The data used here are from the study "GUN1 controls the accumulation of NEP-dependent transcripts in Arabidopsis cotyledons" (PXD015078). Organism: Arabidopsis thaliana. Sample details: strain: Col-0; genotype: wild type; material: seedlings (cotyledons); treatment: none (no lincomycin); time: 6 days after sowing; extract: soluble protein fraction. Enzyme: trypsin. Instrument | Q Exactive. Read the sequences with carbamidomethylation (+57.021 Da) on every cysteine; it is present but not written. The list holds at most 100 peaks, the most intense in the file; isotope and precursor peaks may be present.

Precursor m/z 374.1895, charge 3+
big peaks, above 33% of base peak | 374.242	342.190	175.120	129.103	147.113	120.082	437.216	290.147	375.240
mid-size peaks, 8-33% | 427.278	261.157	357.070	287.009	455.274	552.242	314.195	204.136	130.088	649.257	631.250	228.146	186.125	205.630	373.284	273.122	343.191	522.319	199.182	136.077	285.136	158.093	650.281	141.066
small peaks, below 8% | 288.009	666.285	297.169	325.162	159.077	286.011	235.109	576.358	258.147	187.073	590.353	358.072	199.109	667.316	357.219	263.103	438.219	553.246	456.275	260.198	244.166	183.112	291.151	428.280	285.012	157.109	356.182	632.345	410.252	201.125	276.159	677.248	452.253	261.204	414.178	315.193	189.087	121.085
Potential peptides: {"RANLNDFDR": "confident"}
Modifications: none; Molecular formula: C46H73N17O16; Error: +4.1 ppm; Cleavages seen: 7 of 8; Neutral mass: 1119.547 Da
Explained peaks: [(120.082, "immonium F"), (121.085, "immonium F 13C"), (157.109, "y1-H2O"), (158.093, "y1-NH3"), (175.120, "y1"), (228.146, "b2"), (235.109, "DF-CO internal"), (263.103, "DF internal"), (273.122, "y2-NH3"), (276.159, "b5-H2O++"), (290.147, "y2"), (291.151, "y2 13C"), (314.195, "a3"), (325.162, "b3-NH3"), (342.190, "b3"), (343.191, "b3 13C"), (427.278, "a4"), (428.280, "a4 13C"), (437.216, "y3"), (438.219, "y3 13C"), (455.274, "b4"), (456.275, "b4 13C"), (552.242, "y4"), (553.246, "y4 13C"), (649.257, "y5-NH3"), (666.285, "y5"), (667.316, "b6-NH3")]